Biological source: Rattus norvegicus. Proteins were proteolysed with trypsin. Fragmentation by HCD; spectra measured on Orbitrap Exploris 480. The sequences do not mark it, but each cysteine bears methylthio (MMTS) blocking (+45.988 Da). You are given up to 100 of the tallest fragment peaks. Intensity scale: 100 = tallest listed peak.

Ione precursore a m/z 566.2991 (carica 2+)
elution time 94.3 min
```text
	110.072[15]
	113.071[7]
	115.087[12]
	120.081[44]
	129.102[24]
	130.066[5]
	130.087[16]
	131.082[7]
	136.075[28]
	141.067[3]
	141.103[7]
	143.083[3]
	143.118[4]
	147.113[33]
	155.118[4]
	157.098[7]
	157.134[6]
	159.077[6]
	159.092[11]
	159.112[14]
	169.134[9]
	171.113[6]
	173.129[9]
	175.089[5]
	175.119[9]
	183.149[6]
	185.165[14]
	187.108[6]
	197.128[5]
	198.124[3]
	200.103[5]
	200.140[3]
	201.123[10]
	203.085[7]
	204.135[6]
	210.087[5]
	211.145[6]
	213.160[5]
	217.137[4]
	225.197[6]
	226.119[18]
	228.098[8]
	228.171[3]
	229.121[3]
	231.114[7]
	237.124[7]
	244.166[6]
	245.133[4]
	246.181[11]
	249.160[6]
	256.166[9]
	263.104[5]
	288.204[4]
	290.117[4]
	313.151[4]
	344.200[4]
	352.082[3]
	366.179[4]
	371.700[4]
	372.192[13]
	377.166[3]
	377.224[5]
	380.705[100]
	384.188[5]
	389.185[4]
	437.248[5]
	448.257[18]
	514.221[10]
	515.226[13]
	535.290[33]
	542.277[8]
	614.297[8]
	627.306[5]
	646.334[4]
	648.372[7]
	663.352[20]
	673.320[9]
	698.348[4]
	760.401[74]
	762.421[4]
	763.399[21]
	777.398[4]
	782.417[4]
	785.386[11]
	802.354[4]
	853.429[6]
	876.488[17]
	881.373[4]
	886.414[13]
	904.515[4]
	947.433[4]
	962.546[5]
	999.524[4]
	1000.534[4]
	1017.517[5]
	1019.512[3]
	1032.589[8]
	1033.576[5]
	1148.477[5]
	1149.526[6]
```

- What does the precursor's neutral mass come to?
  Neutral mass: 1130.584 Da; formula: (m/z − 1.00728) × 2.

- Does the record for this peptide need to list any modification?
  Yes, as follows: cyclisation to pyroglutamate on the N-terminus.

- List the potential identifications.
  [-17.0265]-QFLPQSAMVK
Estimated confidence: high

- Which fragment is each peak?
  380.705 y7++ | 760.401 y7+ | 120.081 immonium F | 147.113 y1+ | 535.290 y5+ | 129.102 y1-H2O+ | 663.352 y6+ | 226.119 internal-PQ | 448.257 y4+ | 130.087 y1-NH3+ | 886.414 b8+ | 515.226 internal-PQSAM | 372.192 b3+ | 246.181 y2+ | 614.297 internal-PQSAMV | 203.085 internal-AM | 131.082 internal-SA-CO | 231.114 a2+ | 211.145 internal-LP | 159.077 internal-SA | 183.149 internal-LP-CO | 384.188 internal-PQSA | 175.089 internal-AM-CO | 377.224 y3+ | 437.248 y8++ | 290.117 internal-SAM | 389.185 internal-SAMV | 371.700 y7-H2O++ | 344.200 a3+ | 313.151 internal-PQS | 228.171 y2-H2O+ | 141.067 internal-SA-H2O | 198.124 internal-PQ-CO

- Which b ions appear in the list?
  b3 and b8.

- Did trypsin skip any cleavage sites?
  It has none.